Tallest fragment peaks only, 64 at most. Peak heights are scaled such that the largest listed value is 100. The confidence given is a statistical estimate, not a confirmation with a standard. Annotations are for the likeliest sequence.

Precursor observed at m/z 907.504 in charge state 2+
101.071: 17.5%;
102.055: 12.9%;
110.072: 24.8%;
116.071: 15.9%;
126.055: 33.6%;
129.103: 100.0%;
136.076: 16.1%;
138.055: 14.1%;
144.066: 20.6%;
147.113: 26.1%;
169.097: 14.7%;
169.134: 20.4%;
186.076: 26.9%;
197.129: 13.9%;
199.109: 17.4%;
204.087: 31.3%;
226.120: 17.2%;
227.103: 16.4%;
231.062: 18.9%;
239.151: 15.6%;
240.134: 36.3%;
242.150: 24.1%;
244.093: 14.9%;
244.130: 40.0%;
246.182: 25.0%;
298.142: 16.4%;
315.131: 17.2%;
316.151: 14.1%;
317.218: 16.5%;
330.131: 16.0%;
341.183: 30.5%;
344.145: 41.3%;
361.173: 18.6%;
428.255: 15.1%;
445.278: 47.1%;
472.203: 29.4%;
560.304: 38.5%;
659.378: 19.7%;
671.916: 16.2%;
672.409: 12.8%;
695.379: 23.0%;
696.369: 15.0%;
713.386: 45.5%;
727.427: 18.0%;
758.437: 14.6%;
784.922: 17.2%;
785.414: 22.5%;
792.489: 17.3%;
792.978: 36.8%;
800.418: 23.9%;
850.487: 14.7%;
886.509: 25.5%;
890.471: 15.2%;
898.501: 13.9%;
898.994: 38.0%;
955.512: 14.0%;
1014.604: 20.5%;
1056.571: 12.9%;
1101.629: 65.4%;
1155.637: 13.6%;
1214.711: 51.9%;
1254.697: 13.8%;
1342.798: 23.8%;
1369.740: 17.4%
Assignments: 147.113 -> y1 +K, 246.182 -> y2 +V, 317.218 -> y3 +A, 445.278 -> y4 +Q, 560.304 -> y5 +D, 659.378 -> y6 +V, 758.437 -> y7 +V, 886.509 -> y8 +Q, 1014.604 -> y9 +K, 1101.629 -> y10 +S, 1214.711 -> y11 +L, 1342.798 -> y12 +K, 671.916 -> y12^2, 792.489 -> y14^2 +LQ, 231.062 -> b2 +DD, 344.145 -> b3 +L, 472.203 -> b4 +Q, 713.386 -> b6 +KL, 800.418 -> b7 +S, 1056.571 -> b9 +KQ, 1155.637 -> b10 +V, 1254.697 -> b11 +V, 1369.740 -> b12 +D, 784.922 -> b14^2 +QA, 129.103 -> y1-H2O, 428.255 -> y4-NH3, 727.427 -> y13-NH3^2, 695.379 -> b6-H2O, 696.369 -> b6-NH3, 316.151 -> a3, 898.501 -> p-H2O^2, 898.994 -> p-NH3^2, 242.150 -> internal LQ, 244.093 -> internal DQ, 315.131 -> internal DQA, 101.071 -> immonium Q
Match: DDLQKLSKQVVDQAVK - 99%
Modified residues: none
Monoisotopic mass: 1812.9945 Da
Share of listed intensity explained: 62%
Bonds covered: 14 of 15
Measured neutral mass: 1812.993 Da
Order taken from the database: none

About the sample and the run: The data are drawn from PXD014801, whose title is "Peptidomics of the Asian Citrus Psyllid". The sample analysed here came from Diaphorina citri. Prep note: protease digestion skipped. Acquisition instrument: Orbitrap Fusion Lumos.